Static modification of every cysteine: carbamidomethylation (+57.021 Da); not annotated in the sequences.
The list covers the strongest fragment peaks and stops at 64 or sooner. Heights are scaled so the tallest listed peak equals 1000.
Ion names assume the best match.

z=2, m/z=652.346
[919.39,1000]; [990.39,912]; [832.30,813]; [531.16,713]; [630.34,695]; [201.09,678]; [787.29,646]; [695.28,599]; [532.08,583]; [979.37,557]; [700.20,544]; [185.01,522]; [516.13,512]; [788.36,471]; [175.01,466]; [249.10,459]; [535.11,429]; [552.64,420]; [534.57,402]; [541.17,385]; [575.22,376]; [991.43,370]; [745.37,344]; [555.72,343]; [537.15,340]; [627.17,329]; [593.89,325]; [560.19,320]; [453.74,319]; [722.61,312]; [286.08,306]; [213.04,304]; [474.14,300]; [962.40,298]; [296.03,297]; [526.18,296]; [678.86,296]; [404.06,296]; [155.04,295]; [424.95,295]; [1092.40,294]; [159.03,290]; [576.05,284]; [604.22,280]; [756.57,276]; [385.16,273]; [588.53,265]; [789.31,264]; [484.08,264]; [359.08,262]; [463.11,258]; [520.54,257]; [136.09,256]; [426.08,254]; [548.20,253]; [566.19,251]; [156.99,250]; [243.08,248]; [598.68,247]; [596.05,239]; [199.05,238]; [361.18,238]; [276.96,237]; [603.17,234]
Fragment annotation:
- 175.01: y(1)
- 361.18: y(3)
- 474.14: y(4)
- 531.16: y(5)
- 630.34: y(6)
- 745.37: y(7)
- 832.30: y(8)
- 919.39: y(9)
- 990.39: y(10)
- 201.09: b(2)
- 385.16: b(4)
- 156.99: y(1)-H2O
- 296.03: b(3)-H2O
- 541.17: b(6)-H2O
- 286.08: a(3)
- 991.43: y(10) M+1
Matches:
1) EAIASSDVGLVSR (near certain, 99%)
PTMs: none
Formula: C54H94N16O21
Calculated monoisotopic mass: 1302.6779 Da
Cleavages seen: 10 of 12
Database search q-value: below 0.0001
Protein: Methyltransferase type 11 (Tery_3753, Q10Y69)
Protein positions: 343-355
Protein's organism: Trichodesmium erythraeum

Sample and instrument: The biological material was derived from Trichodesmium erythraeum IMS101. Sample details: strain: IMS101. Proteins were cut into peptides with trypsin. Which instrument? Orbitrap Fusion. Fragments were measured at unit resolution, so match them within 0.5 m/z.